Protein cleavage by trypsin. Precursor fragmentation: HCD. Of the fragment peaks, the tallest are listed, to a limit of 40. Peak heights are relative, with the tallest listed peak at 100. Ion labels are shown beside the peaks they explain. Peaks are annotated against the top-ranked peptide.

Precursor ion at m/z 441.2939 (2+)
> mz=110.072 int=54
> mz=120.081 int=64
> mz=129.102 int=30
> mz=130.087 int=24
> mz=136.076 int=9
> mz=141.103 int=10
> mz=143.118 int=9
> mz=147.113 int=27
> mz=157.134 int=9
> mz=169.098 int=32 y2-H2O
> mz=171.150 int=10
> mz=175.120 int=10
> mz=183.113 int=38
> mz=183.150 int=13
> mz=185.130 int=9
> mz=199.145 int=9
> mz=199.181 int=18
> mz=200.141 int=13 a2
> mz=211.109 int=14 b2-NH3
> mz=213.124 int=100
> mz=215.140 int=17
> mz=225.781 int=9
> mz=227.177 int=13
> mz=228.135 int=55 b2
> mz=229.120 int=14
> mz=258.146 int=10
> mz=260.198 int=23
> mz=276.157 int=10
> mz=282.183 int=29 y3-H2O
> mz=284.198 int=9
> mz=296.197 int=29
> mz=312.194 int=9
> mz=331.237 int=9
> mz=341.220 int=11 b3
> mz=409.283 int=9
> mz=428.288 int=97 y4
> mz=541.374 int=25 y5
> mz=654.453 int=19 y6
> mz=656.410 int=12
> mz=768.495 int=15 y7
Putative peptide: LNLLKLAP [0.98]
Modified residues: none; Chemical formula: C42H76N10O10; Matched intensity: 33%; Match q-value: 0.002